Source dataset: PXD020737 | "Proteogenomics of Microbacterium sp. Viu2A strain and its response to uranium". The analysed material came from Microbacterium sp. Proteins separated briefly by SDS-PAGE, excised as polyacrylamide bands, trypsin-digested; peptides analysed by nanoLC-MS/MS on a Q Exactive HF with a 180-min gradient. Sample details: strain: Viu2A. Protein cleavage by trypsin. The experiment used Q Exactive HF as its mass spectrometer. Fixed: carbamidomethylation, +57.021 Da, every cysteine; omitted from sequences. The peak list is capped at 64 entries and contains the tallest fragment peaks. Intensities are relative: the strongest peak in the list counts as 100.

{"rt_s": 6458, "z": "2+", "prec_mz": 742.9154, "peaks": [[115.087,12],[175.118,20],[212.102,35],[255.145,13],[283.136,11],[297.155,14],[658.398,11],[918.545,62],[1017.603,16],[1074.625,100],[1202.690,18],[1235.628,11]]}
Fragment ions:
y1 +R: 175.118
y5: 658.398
y7 +FL: 918.545
y8 +V: 1017.603
y9 +G: 1074.625
y10 +Q: 1202.690
b3 +GGP: 212.102
b4 +A: 283.136
a4: 255.145
internal PAQ: 297.155
Candidates, best first:
- GGPAQGVFLQILER, probability 0.99
Elemental formula: C67H109N19O19 | Error: +1.0 ppm | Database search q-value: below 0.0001 | Residues the ladder does not order: G1-P3, F8-L9, Q10-E13